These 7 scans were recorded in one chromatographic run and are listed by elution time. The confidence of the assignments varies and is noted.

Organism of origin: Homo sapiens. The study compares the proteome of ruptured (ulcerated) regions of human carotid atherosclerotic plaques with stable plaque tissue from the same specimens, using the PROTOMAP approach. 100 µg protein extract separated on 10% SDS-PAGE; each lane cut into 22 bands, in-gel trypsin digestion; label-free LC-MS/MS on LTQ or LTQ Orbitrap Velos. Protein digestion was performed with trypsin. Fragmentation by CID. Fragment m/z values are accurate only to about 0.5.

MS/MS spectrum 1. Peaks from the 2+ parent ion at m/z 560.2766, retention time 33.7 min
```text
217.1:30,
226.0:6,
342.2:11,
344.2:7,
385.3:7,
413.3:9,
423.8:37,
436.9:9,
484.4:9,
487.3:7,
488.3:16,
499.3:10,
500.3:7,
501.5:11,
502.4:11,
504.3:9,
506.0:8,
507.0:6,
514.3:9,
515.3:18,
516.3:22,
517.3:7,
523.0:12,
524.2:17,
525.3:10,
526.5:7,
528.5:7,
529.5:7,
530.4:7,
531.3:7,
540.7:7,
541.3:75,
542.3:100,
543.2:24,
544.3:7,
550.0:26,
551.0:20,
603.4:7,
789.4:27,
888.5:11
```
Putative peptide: GC[Propionamide]VGEVSVNGK
Conf.: 0.40
Close rivals: none
Peak labels: y5 = 504.3; y6 = 603.4; y8 = 789.4; y9 = 888.5; y5-NH3 = 487.3; b5-H2O = 499.3

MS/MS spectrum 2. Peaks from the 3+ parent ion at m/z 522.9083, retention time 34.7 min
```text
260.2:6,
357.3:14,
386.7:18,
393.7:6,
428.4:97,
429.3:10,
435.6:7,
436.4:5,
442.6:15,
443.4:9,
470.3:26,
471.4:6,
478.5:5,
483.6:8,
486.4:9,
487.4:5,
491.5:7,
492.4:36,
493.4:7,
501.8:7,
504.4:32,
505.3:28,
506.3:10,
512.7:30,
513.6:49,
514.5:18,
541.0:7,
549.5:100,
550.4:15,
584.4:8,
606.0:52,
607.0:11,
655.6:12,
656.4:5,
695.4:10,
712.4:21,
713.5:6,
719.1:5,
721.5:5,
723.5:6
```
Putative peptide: AGEVINQPM[Oxidation]M[Dioxidation]MAAR
Conf.: 0.15
Close rivals: AGEVINQPM[Oxidation]MM[Dioxidation]AAR [0.10]; AGEVINQPMM[Dioxidation]M[Oxidation]AAR [0.10]
Positional isomers that this scan does not fully resolve.
Peak labels (top candidate): y7++ = 428.4; y8++ = 492.4; y9++ = 549.5; y10++ = 606.0; y11++ = 655.6; b4 = 357.3; b5 = 470.3; b6 = 584.4; b7 = 712.4; b5 M+1 = 471.4; b7 M+1 = 713.5

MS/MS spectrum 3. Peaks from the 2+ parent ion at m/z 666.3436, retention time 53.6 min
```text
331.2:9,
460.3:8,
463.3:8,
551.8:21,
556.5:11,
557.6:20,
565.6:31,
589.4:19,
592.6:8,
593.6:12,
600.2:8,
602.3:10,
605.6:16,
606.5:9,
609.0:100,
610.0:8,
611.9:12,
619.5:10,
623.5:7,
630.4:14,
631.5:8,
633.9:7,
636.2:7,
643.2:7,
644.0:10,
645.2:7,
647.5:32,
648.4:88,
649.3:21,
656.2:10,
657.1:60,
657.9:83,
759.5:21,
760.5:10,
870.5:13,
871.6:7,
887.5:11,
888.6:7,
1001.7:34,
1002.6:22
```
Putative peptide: NSKN[Deamidated]QGIEEALK
Conf.: 0.50
Close rivals: N[Deamidated]SKNQGIEEALK [0.30]; NSKNQ[Deamidated]GIEEALK [0.15]
Positional isomers that this scan does not fully resolve.
Peak labels (top candidate): y3 = 331.2; y4 = 460.3; y5 = 589.4; y7 = 759.5; y8 = 887.5; y9 = 1002.6; y10++ = 565.6; b6 = 630.4; b9 = 1001.7; b11++ = 593.6; y8-NH3 = 870.5; a6 = 602.3; prec-H2O++ = 657.1; y7 M+1 = 760.5; y8-NH3 M+1 = 871.6; y8 M+1 = 888.6

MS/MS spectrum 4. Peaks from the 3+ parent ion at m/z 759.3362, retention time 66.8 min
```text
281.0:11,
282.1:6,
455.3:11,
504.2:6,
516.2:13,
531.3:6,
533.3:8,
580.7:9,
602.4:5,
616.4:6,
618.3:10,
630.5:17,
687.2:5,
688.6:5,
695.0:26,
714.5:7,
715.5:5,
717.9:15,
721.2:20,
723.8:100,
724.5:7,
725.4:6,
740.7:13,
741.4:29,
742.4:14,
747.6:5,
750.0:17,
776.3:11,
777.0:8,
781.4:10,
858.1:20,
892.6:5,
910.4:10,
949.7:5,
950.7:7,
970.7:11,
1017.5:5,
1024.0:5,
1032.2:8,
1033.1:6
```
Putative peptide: TKEEYGHSEVVEYYC[Carbamidomethyl]NP[Oxidation]R
Conf.: 0.35
Close rivals: none
Peak labels: y7 = 1017.5; y16++ = 1024.0; b9++ = 531.3; b10++ = 580.7; b11++ = 630.5; b12++ = 695.0; b14++ = 858.1

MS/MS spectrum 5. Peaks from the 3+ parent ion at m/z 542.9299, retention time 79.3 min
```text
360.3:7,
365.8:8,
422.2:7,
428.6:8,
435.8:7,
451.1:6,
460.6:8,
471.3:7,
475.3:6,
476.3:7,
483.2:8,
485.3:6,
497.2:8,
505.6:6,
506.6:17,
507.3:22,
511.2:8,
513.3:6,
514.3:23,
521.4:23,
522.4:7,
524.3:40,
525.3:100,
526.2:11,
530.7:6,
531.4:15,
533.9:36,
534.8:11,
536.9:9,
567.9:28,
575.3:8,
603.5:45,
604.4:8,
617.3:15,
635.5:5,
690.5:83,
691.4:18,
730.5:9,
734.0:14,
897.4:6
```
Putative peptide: C[Carbamidomethyl]SC[Propionamide]ASGFLLAADGKR
Conf.: 0.90
Close rivals: none
Modifications: carbamidomethylation on C1 and propionamide on C3
Elemental formula: C67H111N21O22S2
Calculated monoisotopic mass: 1625.7654 Da
Matched intensity: 40%
Bonds covered: 8 of 14
Peak labels: y3 = 360.3; y4 = 475.3; y6 = 617.3; y7 = 730.5; y7++ = 365.8; y10++ = 524.3; y12++ = 603.5; y13++ = 690.5; y14++ = 734.0; b8 = 897.4; y11++ or b11-H2O++ = 567.9; prec-H2O+++ = 536.9

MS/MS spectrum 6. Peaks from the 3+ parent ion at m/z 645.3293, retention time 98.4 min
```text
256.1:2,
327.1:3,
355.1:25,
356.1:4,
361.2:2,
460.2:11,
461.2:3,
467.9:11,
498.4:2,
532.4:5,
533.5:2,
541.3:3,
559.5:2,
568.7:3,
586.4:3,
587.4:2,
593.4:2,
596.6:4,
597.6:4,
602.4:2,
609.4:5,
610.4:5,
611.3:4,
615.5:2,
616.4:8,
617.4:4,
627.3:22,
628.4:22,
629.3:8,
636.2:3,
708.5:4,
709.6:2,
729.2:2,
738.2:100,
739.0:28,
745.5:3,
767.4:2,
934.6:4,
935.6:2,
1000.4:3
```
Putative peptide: GE[Methyl]C[Carbamidomethyl]VPGEQEPEPILIPR
Conf.: 0.85
Close rivals: none
Modifications: methylation on E2 and carbamidomethylation on C3
Elemental formula: C84H136N22O28S
Calculated monoisotopic mass: 1932.9615 Da
Matched intensity: 53%
Bonds covered: 6 of 16
Peak labels: y4 = 498.4; y6 = 708.5; y6++ = 355.1; y8 = 934.6; y8++ = 467.9; y9++ = 532.4; y13++ = 738.2; b3 = 361.2; b4 = 460.2; b9 = 1000.4; y5-H2O = 593.4; b4 M+1 = 461.2; y8 M+1 = 935.6

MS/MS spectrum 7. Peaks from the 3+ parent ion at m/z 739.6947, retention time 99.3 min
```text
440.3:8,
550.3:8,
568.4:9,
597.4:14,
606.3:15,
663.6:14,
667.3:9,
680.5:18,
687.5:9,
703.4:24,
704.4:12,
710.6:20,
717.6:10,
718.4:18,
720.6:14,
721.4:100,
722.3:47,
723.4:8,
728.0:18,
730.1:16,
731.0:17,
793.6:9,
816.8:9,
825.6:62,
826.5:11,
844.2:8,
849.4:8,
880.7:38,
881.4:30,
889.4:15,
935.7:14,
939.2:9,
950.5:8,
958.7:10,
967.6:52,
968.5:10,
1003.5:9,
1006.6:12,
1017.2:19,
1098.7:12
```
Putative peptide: SPVGVQPILN[Deamidated]EHTFC[Carbamidomethyl]VGM[Oxidation]SK
Conf.: 0.85
Close rivals: none
Modifications: deamidation on N10, carbamidomethylation on C15 and oxidation on M18
Elemental formula: C96H153N25O31S2
Calculated monoisotopic mass: 2216.0606 Da
Matched intensity: 36%
Bonds covered: 8 of 19
Peak labels: y7 = 844.2; y10++ = 606.3; y12++ = 720.6; y14++ = 825.6; y15++ = 889.4; y16++ = 939.2; y17++ = 967.6; y18++ = 1017.2; b5 = 440.3; b10 = 1006.6; b13++ = 687.5; b6-H2O = 550.3; b16-H2O++ = 881.4; b6 or b11++ = 568.4